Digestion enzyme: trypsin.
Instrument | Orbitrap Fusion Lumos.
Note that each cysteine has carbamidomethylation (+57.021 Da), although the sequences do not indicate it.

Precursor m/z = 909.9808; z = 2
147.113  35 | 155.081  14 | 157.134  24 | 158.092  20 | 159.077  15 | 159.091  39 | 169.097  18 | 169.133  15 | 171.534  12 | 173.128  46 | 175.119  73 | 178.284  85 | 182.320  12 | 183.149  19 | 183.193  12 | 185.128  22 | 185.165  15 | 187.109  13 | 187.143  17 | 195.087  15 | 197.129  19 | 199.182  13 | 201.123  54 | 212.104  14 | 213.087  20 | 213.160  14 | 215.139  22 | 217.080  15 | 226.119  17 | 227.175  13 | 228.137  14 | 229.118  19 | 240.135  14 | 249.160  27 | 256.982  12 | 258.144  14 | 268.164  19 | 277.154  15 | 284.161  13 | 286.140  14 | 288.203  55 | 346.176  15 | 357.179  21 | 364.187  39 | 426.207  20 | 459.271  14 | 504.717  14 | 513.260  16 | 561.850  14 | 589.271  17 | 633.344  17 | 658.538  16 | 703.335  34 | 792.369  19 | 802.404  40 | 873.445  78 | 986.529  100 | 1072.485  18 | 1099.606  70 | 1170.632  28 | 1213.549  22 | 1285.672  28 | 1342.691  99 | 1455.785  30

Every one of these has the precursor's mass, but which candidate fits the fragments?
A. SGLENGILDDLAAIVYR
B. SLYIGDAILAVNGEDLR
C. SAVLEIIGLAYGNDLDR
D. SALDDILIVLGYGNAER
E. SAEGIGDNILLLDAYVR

Option B, SLYIGDAILAVNGEDLR.

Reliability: 99%
Fragment matches:
AI-CO internal	157.134
y1-NH3	158.092
a2	173.128
y1	175.119
AI internal	185.128
IL-CO internal	199.182
b2	201.123
IL internal	227.175
DL internal	229.118
LY-CO internal	249.160
LY internal	277.154
IGD internal	286.140
y2	288.203
b3-H2O	346.176
IGDA internal	357.179
b3	364.187
y6	703.335
y7	802.404
y8	873.445
y9	986.529
y10	1099.606
y11	1170.632
y12	1285.672
y13	1342.691
y14	1455.785